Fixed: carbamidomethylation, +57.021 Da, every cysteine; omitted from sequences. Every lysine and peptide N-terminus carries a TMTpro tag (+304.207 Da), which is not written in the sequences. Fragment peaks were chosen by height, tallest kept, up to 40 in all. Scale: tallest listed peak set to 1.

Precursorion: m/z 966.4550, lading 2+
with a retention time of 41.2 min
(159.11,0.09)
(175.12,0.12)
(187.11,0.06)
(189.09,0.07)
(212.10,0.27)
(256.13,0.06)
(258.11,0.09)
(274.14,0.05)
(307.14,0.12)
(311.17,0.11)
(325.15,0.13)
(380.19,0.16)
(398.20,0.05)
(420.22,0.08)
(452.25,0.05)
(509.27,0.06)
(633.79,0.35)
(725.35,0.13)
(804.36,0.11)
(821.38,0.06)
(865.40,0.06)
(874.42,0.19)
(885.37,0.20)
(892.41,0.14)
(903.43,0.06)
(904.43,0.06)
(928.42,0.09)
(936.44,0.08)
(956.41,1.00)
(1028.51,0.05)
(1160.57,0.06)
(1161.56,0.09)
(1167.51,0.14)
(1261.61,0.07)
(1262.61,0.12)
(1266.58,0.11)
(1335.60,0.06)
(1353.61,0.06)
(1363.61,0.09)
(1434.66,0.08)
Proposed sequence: M(+15.99)SGECAPNVSVSVSTS (0.90)
Calculated mass: 1930.8937 Da
Matched intensity: 49%
Bond coverage: 7 of 15
Measured neutral mass: 1930.895 Da
Cleavage: one end was not made by the enzyme
Matched peaks:
189.09,y2-H2O
256.13,int(SVS-H2O)
274.14,int(SVS)
311.17,int(PNV)
398.20,int(PNVS)
452.25,b1
725.35,b4
821.38,b5-CH4SO
885.37,b5
892.41,b6-CH4SO
928.42,a6
956.41,b6
1167.51,b8
1266.58,b9
1335.60,b10-H2O
1353.61,b10
1434.66,b11-H2O

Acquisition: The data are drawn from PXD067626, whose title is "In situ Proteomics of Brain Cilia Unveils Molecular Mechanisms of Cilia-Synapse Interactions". Sample source (organism): Mus musculus. The sample: extract: streptavidin-enriched biotinylated proteins; fraction: fraction 3. The proteins had been digested by trypsin. The peptide ions were fragmented by HCD.